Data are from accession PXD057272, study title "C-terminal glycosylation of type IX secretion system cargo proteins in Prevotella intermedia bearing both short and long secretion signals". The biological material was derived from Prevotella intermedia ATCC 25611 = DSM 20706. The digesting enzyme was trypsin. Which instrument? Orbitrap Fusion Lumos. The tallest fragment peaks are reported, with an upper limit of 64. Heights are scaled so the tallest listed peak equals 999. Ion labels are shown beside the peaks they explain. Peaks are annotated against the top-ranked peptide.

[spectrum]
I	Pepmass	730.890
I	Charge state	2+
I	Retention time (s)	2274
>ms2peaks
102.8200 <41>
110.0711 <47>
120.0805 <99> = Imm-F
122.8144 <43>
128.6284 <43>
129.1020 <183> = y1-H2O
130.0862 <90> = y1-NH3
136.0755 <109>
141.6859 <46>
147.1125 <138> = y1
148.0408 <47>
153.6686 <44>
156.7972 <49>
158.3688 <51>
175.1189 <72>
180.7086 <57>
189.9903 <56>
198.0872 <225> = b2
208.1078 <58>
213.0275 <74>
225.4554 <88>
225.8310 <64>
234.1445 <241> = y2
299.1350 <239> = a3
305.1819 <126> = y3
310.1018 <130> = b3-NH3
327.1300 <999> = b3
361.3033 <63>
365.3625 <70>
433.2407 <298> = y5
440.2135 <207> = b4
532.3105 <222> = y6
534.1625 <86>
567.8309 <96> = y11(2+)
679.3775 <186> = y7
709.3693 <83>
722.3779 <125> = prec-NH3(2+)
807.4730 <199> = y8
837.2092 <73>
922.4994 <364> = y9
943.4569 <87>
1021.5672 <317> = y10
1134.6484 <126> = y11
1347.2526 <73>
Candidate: (+26)-NGELVDKFVGAASK
Certainty: good
Mods: an acetaldehyde adduct on the N-terminus | Theoretical neutral mass: 1459.7671 Da | Cleavages seen: 11 of 13 | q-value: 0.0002 | From protein: Thioredoxin (trxA, A0A0H5B082) | Organism: Prevotella intermedia | Neutral mass: 1459.765 Da | Stretches of unproven order: N1-G2, G10-A11